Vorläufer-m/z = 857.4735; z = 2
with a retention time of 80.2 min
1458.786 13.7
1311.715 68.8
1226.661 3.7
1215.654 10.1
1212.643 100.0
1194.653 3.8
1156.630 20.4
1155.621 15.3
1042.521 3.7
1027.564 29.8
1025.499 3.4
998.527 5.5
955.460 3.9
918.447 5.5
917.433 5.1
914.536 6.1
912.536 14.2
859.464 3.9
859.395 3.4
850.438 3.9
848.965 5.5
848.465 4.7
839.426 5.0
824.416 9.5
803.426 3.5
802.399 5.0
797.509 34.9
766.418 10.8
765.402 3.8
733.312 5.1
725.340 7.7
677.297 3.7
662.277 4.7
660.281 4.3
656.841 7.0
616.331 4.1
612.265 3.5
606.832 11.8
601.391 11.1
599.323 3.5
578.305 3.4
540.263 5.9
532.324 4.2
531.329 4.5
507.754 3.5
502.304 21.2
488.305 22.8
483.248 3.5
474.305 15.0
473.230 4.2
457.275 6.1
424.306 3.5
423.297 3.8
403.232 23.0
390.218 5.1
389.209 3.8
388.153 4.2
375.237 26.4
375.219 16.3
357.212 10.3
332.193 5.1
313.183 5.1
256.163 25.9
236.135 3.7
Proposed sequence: FIAAVIPDISAPGSSIR (0.85); alternatively something else (0.15)
Chemical formula: C78H128N20O23
Error: -8.0 ppm
Explained intensity: 50%
Bonds covered: 6 of 16
Measured neutral mass: 1712.932 Da
Residues the ladder does not order: F1-A3, I6-S10, P12-S14, S15-R17
Fragment assignments: {"y12": 1212.64, "y13": 1311.72, "b10": 1027.56, "y3": 375.24, "int(IAA)": 256.16, "b4": 403.23, "b5": 502.30, "a5": 474.31, "y12^2+": 606.83, "parent-NH3^2+": 848.97, "b3": 332.19, "parent-H2O^2+": 848.47, "y6": 616.33, "y12-H2O": 1194.65, "y6-NH3": 599.32}

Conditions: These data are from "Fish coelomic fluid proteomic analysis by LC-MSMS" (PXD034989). Peptides were produced with trypsin as the protease. Which instrument? timsTOF Pro.